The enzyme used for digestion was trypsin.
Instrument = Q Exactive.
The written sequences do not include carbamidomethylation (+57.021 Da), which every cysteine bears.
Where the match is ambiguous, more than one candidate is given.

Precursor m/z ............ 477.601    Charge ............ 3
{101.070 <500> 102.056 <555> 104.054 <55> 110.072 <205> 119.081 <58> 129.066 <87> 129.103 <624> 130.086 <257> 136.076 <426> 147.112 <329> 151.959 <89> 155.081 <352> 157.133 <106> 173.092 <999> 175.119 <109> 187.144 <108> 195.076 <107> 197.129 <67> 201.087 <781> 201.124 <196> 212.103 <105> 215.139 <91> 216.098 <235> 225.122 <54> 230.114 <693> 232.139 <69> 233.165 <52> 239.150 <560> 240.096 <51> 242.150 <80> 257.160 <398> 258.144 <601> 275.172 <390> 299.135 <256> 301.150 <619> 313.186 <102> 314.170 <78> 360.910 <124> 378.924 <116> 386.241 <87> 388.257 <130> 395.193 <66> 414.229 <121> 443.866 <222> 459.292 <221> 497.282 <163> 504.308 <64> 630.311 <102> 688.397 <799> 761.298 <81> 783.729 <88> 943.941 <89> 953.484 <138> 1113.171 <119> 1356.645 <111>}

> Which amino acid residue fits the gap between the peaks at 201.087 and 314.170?
The difference is 113.083, which corresponds to leucine or isoleucine (L/I), residue mass 113.084.

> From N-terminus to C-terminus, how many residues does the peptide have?
It has 13 residues.

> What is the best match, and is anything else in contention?
AELSQTITQAIQK
Confidence: confident, 99%

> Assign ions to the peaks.
101.070 -> immonium Q; 102.056 -> immonium E; 129.103 -> y1-H2O; 130.086 -> y1-NH3; 147.112 -> y1; 173.092 -> a2; 201.087 -> b2; 257.160 -> y2-H2O; 258.144 -> y2-NH3; 275.172 -> y2; 301.150 -> internal-TQA; 313.186 -> internal-QAI; 314.170 -> b3; 388.257 -> y3; 459.292 -> y4; 630.311 -> b6; 688.397 -> y6